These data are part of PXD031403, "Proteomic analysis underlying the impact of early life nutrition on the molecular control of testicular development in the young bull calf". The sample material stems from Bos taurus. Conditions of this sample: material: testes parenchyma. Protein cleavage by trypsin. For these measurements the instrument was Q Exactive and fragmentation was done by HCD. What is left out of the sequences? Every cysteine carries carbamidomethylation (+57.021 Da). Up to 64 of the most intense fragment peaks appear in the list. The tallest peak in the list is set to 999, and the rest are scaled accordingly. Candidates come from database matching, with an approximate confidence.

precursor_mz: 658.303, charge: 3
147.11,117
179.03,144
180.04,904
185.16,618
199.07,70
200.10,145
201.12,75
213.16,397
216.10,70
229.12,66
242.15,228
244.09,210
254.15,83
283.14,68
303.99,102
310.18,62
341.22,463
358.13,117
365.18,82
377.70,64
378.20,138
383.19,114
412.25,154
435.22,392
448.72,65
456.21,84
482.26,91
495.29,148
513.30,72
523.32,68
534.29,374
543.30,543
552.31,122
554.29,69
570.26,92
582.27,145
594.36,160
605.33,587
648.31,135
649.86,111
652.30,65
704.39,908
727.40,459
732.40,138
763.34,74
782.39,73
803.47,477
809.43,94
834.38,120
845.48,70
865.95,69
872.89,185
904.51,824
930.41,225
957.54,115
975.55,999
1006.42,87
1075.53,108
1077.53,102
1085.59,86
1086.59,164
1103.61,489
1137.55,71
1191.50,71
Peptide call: IDYRPHGGAGDADFYYR
Est. probability: 0.90
Modifications: none; Explained intensity: 11%; Cleavages seen: 8 of 16; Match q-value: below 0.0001; Source protein: Chloride channel CLIC-like protein 1 (CLCC1, Q1LZF8); Protein positions: 385-401; Taxon: Bos taurus; Residues whose order the peaks leave open: Y3-H6, G10-D11, F14-R17
Peak annotations:
147.11,117 <?>
179.03,144 <?>
180.04,904 <?>
185.16,618 <?>
199.07,70 <?>
200.10,145 <?>
201.12,75 <a2>
213.16,397 <?>
216.10,70 <?>
229.12,66 <b2>
242.15,228 <?>
244.09,210 <?>
254.15,83 <?>
283.14,68 <?>
303.99,102 <?>
310.18,62 <?>
341.22,463 <?>
358.13,117 <?>
365.18,82 <?>
377.70,64 <?>
378.20,138 <?>
383.19,114 <?>
412.25,154 <?>
435.22,392 <?>
448.72,65 <b8++>
456.21,84 <?>
482.26,91 <?>
495.29,148 <?>
513.30,72 <?>
523.32,68 <?>
534.29,374 <?>
543.30,543 <?>
552.31,122 <?>
554.29,69 <?>
570.26,92 <b11++>
582.27,145 <y15+++>
594.36,160 <?>
605.33,587 <?>
648.31,135 <y4>
649.86,111 <?>
652.30,65 <prec-H2O+++>
704.39,908 <?>
727.40,459 <?>
732.40,138 <?>
763.34,74 <y5>
782.39,73 <b6>
803.47,477 <?>
809.43,94 <?>
834.38,120 <y6>
845.48,70 <?>
865.95,69 <?>
872.89,185 <y15++>
904.51,824 <?>
930.41,225 <y16++>
957.54,115 <?>
975.55,999 <?>
1006.42,87 <y8>
1075.53,108 <?>
1077.53,102 <?>
1085.59,86 <?>
1086.59,164 <?>
1103.61,489 <?>
1137.55,71 <?>
1191.50,71 <y11>
Likely co-fragmented peptide: VLQATVVAVGSGSK [z=2] - y1 = 147.11, b2 = 213.16, b3 = 341.22, b4 = 412.25, y5 = 435.22, b5 = 513.30, y6 = 534.29, y7 = 605.33, y8 = 704.39, y9 = 803.47, y10 = 904.51, y11 = 975.55, y12 = 1103.61